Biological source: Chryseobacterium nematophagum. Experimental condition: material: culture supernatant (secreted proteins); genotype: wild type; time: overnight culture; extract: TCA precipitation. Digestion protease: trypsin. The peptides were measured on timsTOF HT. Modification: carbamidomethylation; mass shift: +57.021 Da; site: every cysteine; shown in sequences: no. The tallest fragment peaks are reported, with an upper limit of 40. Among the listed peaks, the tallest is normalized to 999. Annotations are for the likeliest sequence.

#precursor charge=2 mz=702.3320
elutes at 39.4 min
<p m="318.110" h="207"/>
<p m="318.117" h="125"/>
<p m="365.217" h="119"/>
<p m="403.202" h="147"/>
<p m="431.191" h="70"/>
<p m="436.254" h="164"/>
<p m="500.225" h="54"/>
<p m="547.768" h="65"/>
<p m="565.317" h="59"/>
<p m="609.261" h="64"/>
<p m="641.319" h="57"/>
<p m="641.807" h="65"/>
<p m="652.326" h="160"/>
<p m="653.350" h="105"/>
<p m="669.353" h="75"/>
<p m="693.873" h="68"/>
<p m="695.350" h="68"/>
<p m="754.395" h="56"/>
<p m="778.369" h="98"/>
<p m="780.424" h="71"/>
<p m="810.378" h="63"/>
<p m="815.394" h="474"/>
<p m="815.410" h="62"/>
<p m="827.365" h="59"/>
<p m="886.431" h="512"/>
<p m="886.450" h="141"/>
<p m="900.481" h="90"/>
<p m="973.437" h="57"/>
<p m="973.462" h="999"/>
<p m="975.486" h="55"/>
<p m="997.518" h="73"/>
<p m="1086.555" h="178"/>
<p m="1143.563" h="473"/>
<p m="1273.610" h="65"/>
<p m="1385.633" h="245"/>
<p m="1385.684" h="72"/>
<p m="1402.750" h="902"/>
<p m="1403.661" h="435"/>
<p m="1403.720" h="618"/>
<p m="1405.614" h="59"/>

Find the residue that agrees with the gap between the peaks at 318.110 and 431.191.
Gap 113.081: leucine or isoleucine (L/I), residue mass 113.084.

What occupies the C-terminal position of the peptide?
K (lysine).

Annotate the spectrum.
- 318.110: b3+
- 365.217: y3+
- 403.202: a4+
- 431.191: b4+
- 436.254: y4+
- 500.225: b5-H2O+
- 652.326: y6+
- 815.394: y7+
- 886.431: y8+
- 973.462: y9+
- 1086.555: y10+
- 1143.563: y11+

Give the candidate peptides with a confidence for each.
MEGLSAYSEAAFK
P(correct): 99%

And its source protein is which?
Tetratricopeptide repeat protein (D1631_03175, A0A3M7TC28), residues 84 to 96; number of other genes with the same peptide: 1.